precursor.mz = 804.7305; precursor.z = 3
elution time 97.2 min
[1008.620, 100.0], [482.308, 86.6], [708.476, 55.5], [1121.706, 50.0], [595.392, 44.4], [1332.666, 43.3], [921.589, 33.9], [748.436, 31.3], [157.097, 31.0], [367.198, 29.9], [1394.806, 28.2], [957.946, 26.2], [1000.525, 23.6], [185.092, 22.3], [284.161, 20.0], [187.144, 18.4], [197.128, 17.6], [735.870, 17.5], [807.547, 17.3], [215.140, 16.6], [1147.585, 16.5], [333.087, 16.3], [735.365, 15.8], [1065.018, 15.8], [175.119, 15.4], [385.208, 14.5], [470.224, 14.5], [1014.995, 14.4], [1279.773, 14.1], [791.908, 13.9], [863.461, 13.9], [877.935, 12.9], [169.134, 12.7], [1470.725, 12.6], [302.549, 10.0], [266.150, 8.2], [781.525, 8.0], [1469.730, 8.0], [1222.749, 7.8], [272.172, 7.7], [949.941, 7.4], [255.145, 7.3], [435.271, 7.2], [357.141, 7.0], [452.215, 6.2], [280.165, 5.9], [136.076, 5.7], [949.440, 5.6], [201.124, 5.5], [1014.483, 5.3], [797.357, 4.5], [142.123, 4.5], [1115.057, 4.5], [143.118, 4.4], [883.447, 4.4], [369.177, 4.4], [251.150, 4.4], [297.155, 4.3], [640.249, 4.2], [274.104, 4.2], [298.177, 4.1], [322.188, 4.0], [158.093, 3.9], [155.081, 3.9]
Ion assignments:
175.119 → y1
322.188 → y2
435.271 → y3
748.436 → y6
863.461 → y7
1000.525 → y8
1147.585 → y9
1332.666 → y11
1469.730 → y12
735.365 → y12²⁺
791.908 → y13²⁺
877.935 → y15²⁺
957.946 → y16²⁺
1014.483 → y17²⁺
1065.018 → y18²⁺
185.092 → b2
284.161 → b3
385.208 → b4
158.093 → y1-NH3
949.440 → y16-NH3²⁺
266.150 → b3-H2O
367.198 → b4-H2O
157.097 → a2
280.165 → int(PVT-H2O)
298.177 → int(PVT)
333.087 → int(C[Carbamidomethyl]GD)
735.870 → y12²⁺ 13C
949.941 → y16-NH3²⁺ 13C
1470.725 → y12 13C
First choice: SPVTIC[Carbamidomethyl]GDIHGQFHDLAELFR
How sure: confident
Chemical formula: C107H162N30O32S
Monoisotopic mass: 2411.1692 Da
Cleavages seen: 15 of 20
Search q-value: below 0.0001
Residues whose order the peaks leave open: S1-P2, G7-D8, G11-Q12, L16-E18
Likely interfering peptide: LTDGTLSNVLLPLPR/2 at m/z 804.97, with b2 215.140, y2 272.172, y4 482.308, y5 595.392, y6 708.476, y7 807.547, y8 921.589, y9 1008.620, y10 1121.706, y11 1222.749, y12 1279.773, y13 1394.806

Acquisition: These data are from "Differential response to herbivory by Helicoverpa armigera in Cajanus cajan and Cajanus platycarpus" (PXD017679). Taxonomy: Cajanus cajan. Recorded for this sample: material: leaf. Proteolytic enzyme: trypsin. The mass spectrometer used for acquisition was Q Exactive HF.